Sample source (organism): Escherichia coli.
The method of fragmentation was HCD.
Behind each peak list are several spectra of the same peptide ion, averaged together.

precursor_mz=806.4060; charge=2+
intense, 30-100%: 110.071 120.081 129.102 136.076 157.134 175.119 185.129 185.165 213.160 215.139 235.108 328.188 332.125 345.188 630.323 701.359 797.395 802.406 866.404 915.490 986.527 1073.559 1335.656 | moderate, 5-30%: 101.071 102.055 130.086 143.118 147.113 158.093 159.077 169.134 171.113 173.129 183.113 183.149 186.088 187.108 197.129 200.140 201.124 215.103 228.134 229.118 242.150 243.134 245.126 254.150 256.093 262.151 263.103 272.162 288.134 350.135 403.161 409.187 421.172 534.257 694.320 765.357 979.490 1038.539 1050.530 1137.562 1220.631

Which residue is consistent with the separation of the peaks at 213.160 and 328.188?
The gap amounts to 115.028; the matching residue is aspartate (D) at residue mass 115.027.

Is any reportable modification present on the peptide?
Affirmative: oxidation on M13.

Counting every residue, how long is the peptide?
A total of 15 residues.

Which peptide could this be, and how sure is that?
LVDFSALTAGLDM(+15.99)SR
Confidence: secure, 99%

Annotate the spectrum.
175.119: y1; 262.151: y2; 409.187: y3; 694.320: y6; 765.357: y7; 866.404: y8; 979.490: y9; 1050.530: y10; 1137.562: y11; 213.160: b2; 328.188: b3; 158.093: y1-17; 245.126: y2-17; 345.188: y3-64; 630.323: y6-64; 701.359: y7-64; 802.406: y8-64; 915.490: y9-64; 986.527: y10-64; 1073.559: y11-64; 1220.631: y12-64; 1335.656: y13-64; 185.165: a2; 797.395: prec-18^2; 242.150: int AGL; 254.150: int SAL-18; 272.162: int SAL; 332.125: int DFS-18; 350.135: int DFS; 421.172: int DFSA; 120.081: immonium F

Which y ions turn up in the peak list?
y1, y2, y3, y6, y7, y8, y9, y10 and y11.

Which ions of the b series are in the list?
b2 and b3.

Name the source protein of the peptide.
Nicotinate phosphoribosyltransferase (pncB, P18133), residues 154 to 168.